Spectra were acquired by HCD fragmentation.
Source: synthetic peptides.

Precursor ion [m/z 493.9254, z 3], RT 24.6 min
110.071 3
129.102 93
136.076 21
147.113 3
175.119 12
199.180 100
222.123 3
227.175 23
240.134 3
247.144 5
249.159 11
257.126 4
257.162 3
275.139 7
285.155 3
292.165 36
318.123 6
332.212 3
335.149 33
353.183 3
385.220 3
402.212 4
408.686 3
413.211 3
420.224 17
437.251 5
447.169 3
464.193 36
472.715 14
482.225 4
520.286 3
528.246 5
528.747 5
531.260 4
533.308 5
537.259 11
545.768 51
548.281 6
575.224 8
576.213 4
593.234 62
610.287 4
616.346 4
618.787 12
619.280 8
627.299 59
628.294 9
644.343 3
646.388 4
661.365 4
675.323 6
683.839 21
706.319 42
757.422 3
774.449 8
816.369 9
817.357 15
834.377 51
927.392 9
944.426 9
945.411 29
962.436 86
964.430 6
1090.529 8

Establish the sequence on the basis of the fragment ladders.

The precursor ion (m/z 493.9254, charge 3+) has a neutral mass of 1478.754 Da.

In the y series, reading runs from the C-terminus and begins at water plus a proton (19.018):
y1 175.119: +156.101 = R
y2 335.149: +160.030 = C(+57.02)
y3 464.193: +129.044 = E
y4 593.234: +129.041 = E
y5 706.319: +113.085 = L/I
y6 834.377: +128.058 = Q
y7 962.436: +128.059 = Q
y8 1090.529: +128.093 = K
End of the y ladder to MH+: 389.23 = an unassigned stretch

b ladder as read from the N-terminus, with a proton (1.007) as the base:
b2 227.175: +226.168 = perhaps L/I + L/I
b 646.388: +419.213 = an unassigned stretch
b 774.449: +128.061 = Q

The complement of y 1090.529 lies 163.06 from b 227.175: Y

Combined: [gap 226.168]YKQQLEEC[Carbamidomethyl]R. These steps give only the mass of each gap. Leu and Ile weigh the same, so both are written L.

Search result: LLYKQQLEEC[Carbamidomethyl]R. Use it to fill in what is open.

- LL: calculated 226.168, observed 226.168
Peptide mass: 1478.755 Da (calculated).

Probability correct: 99%
Explained peaks:
  136.076 Y immonium
  175.119 y1
  199.180 a2
  227.175 b2
  257.126 internal QQ
  257.162 internal KQ
  292.165 internal YK
  318.123 y2-NH3
  335.149 y2
  385.220 internal KQQ
  408.686 y6-H2O 2+
  420.224 internal YKQ
  447.169 y3-NH3
  464.193 y3
  472.715 y7-H2O 2+
  533.308 internal LYKQ
  537.259 y8-NH3 2+
  545.768 y8 2+
  548.281 internal YKQQ
  575.224 y4-H2O
  576.213 y4-NH3
  593.234 y4
  618.787 y9-NH3 2+
  627.299 y9 2+
  646.388 b5
  675.323 y10-NH3 2+
  683.839 y10 2+
  706.319 y5
  757.422 b6-NH3
  774.449 b6
  816.369 y6-H2O
  817.357 y6-NH3
  834.377 y6
  944.426 y7-H2O
  945.411 y7-NH3
  962.436 y7
  1090.529 y8